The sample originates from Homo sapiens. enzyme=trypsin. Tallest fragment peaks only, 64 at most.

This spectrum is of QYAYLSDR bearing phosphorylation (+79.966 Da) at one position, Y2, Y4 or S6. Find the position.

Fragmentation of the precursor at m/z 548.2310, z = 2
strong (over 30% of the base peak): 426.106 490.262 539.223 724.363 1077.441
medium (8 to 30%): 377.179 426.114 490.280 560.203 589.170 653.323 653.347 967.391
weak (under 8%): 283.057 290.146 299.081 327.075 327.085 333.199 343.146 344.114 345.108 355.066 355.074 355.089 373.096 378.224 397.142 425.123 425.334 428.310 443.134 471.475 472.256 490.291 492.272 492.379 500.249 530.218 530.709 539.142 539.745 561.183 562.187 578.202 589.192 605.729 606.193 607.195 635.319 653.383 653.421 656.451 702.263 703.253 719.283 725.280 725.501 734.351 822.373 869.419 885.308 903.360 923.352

Ion evidence (b3 at 443.134, y5 at 653.323 and y6 at 724.363) fits Y2, not Y4. There is a fit between y4 at 490.262, y5 at 653.323 and y6 at 724.363 and Y2, and none between y4 at 490.262, y5 at 653.323 and y6 at 724.363 and S6. The site is Y2, and the peptide is written QY[+79.9663]AYLSDR.

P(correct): 99%
Annotated peaks: [(290.15, "y2"), (355.07, "b2-NH3"), (377.18, "y3"), (425.12, "b3-H2O"), (426.11, "b3-NH3"), (443.13, "b3"), (472.26, "y4-H2O"), (490.26, "y4"), (539.22, "p-H2O 2+"), (578.20, "a4"), (589.17, "b4-NH3"), (606.19, "b4"), (635.32, "y5-H2O"), (653.32, "y5"), (702.26, "b5-NH3"), (719.28, "b5"), (724.36, "y6"), (967.39, "y7")]